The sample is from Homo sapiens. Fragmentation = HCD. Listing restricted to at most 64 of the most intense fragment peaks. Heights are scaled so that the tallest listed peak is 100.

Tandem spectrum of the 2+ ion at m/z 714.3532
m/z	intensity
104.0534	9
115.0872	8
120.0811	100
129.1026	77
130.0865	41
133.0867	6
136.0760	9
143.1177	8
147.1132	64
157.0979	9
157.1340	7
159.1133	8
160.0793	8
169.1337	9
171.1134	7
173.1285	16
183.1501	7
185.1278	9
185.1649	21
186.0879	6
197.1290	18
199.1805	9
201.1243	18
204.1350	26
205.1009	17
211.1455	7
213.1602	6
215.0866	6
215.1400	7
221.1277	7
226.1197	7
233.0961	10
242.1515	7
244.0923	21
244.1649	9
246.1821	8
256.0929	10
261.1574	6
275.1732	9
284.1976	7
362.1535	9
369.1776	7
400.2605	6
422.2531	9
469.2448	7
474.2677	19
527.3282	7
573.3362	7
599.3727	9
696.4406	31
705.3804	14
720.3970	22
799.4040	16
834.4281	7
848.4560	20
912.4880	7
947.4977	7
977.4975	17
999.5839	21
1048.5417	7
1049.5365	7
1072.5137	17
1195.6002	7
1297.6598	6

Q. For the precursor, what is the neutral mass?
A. 1426.692 Da [(m/z − 1.00728) × 2].

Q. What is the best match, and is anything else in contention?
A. MTFAEQFVAQAGK
Certainty: confident
Not ruled out: -

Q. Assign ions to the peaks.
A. immonium M = 104.0534, immonium F = 120.0811, y1-H2O = 129.1026, y1-NH3 = 130.0865, internal-VA-CO = 143.1177, y1 = 147.1132, internal-VA = 171.1134, y2 = 204.1350, a2 = 205.1009, b2-H2O = 215.0866, b2 = 233.0961, y3 = 275.1732, b3-H2O = 362.1535, y5 = 474.2677, y6 = 573.3362, y7 = 720.3970, y8 = 848.4560, y9 = 977.4975, y10 = 1048.5417, y10 13C = 1049.5365, y11 = 1195.6002

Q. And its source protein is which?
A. 11-beta-hydroxysteroid dehydrogenase 1 (HSD11B1, P28845), residues 96 to 108.

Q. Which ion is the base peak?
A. Ion immonium F is the peak at m/z 120.0811: the immonium ion of phenylalanine.

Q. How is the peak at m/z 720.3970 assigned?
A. m/z 720.3970 is due to y7, that is, the last 7 residues (FVAQAGK), charge 1+.